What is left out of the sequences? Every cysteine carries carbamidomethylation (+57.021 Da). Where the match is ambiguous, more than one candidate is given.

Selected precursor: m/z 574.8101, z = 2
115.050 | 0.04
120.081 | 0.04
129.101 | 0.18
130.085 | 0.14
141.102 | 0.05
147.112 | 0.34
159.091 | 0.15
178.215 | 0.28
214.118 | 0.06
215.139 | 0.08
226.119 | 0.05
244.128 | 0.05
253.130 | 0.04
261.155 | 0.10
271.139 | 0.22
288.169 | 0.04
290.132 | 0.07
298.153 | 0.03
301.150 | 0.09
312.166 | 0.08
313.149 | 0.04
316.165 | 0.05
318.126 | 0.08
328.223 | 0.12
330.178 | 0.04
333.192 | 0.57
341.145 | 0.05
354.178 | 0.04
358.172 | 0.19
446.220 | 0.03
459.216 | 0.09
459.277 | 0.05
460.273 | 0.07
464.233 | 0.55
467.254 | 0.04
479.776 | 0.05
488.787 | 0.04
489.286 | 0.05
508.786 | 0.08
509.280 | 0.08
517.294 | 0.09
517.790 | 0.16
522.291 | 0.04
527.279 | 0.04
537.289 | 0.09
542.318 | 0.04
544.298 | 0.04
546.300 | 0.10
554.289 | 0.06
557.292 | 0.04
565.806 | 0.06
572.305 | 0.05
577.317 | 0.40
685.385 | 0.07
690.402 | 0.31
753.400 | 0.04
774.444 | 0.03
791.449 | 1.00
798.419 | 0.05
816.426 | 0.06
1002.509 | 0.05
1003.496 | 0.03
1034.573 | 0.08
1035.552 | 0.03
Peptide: DK(gg)TIIMWK, confident, 99%
Formula: C52H85N13O14S
Calculated mass: 1147.6060 Da
Matched intensity: 68%
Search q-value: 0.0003
Precursor neutral mass: 1147.606 Da
Residues whose order the peaks leave open: none
Fragment matches:
791.449,y6
333.192,y2
464.233,y3
577.317,y4
147.112,y1
690.402,y5
358.172,b2
129.101,y1-H2O
159.091,imm(W)
130.085,y1-NH3
328.223,internal TII
459.216,b3
517.294,y7 2+
508.786,y7-NH3 2+
318.126,internal MW
215.139,internal TI
685.385,b5
290.132,internal MW-CO
816.426,b6
554.289,b4-H2O
565.806,p-H2O 2+
341.145,b2-NH3
798.419,b6-H2O
572.305,b4
1002.509,b7
316.165,y2-NH3
544.298,internal IIMW
330.178,a2
446.220,y3-H2O

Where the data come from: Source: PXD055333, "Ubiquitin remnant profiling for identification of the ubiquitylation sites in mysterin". The material is from Homo sapiens. Conditions of this sample: strain: HEK293T; material: cells; genotype: mysterin RING finger mutant (H4014N) overexpression; extract: K-ε-GG ubiquitin remnant peptide enrichment. Enzyme used for proteolysis: trypsin. Acquired on Orbitrap Fusion Lumos with HCD.